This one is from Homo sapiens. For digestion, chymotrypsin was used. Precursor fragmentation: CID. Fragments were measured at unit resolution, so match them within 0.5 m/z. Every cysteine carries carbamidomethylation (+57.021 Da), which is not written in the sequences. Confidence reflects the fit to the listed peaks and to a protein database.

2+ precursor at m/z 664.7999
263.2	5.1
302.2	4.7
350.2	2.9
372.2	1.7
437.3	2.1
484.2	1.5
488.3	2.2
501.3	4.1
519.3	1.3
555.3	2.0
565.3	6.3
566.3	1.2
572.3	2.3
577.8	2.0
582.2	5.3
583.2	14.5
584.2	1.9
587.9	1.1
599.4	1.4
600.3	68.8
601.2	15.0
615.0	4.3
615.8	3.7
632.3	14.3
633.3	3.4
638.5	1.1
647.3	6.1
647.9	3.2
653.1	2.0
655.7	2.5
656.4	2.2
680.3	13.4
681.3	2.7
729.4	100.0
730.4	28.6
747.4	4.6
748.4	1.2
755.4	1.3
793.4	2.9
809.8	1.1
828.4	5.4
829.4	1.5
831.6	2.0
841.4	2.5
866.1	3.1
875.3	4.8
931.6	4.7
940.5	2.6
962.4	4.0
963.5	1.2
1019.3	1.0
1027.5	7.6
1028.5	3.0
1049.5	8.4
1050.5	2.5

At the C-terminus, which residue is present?
Tryptophan (W).

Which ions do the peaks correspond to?
302.2 -> y2+, 488.3 -> y3+, 632.3 -> y5+, 729.4 -> y6+, 828.4 -> y7+, 501.3 -> b5+, 600.3 -> b6+, 841.4 -> b9+, 1027.5 -> b10+, 484.2 -> b5-NH3+, 582.2 -> b6-H2O+, 583.2 -> b6-NH3+, 680.3 -> b7-NH3+, 572.3 -> a6+, 584.2 -> b6-NH3+ M+1, 601.2 -> b6+ M+1, 633.3 -> y5+ M+1, 681.3 -> b7-NH3+ M+1, 730.4 -> y6+ M+1, 829.4 -> y7+ M+1

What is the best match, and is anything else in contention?
- NGEEAVPGSWPW, probability 99%

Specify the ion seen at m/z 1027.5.
The m/z 1027.5 peak is b10+, meaning the first 10 residues (NGEEAVPGSW), charge 1+.

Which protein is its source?
Chymotrypsinogen A (P00766, Bos taurus), residues 18 to 29.

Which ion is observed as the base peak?
The peak at m/z 729.4 belongs to y6+, i.e. the last 6 residues (PGSWPW), charge 1+.

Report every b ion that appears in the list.
b5, b6, b9 and b10.